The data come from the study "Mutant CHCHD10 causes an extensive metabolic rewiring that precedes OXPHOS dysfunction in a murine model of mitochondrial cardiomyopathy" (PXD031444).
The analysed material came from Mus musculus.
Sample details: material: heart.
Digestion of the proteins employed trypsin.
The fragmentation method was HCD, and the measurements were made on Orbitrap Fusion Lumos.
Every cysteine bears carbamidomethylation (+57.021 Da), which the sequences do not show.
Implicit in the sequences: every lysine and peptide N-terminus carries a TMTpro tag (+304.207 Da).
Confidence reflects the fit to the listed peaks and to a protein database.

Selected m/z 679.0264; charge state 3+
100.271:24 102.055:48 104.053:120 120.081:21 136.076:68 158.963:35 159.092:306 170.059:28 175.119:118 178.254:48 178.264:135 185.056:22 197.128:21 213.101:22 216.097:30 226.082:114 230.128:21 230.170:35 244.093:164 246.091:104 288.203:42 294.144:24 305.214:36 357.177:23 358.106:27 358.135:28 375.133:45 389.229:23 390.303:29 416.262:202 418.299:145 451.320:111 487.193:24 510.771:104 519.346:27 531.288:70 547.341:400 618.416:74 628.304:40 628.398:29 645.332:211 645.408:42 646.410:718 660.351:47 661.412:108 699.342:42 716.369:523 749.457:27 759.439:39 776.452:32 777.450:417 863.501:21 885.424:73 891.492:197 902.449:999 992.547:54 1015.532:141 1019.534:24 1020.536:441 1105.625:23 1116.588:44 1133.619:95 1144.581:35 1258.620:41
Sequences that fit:
1. IEVMNEIWANDQIR, probability 99%
Error: +2.2 ppm
Share of listed intensity explained: 86%
Cleavages seen: 13 of 13
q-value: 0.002
Protein: Trifunctional enzyme subunit alpha, mitochondrial (Hadha, Q8BMS1)
Species: Mus musculus
Order taken from the database: none
Labelled peaks:
- 175.119: y(1)
- 288.203: y(2)
- 416.262: y(3)
- 531.288: y(4)
- 645.332: y(5)
- 716.369: y(6)
- 902.449: y(7)
- 1015.532: y(8)
- 1144.581: y(9)
- 1258.620: y(10)
- 418.299: b(1)
- 547.341: b(2)
- 646.410: b(3)
- 777.450: b(4)
- 891.492: b(5)
- 1020.536: b(6)
- 1133.619: b(7)
- 628.304: y(5)-NH3
- 699.342: y(6)-NH3
- 885.424: y(7)-NH3
- 628.398: b(3)-H2O
- 759.439: b(4)-H2O
- 1116.588: b(7)-NH3
- 390.303: a(1)
- 519.346: a(2)
- 618.416: a(3)
- 749.457: a(4)
- 863.501: a(5)
- 992.547: a(6)
- 1105.625: a(7)
- 216.097: int(NE-CO)
- 226.082: int(NE-H2O)
- 244.093: int(NE)
- 246.091: int(MN)
- 357.177: int(NEI)
- 358.135: int(NDQ)
- 375.133: int(MNE)
- 487.193: int(WAND)
- 102.055: immonium E
- 104.053: immonium M
- 159.092: immonium W
- 305.214: cleaved tag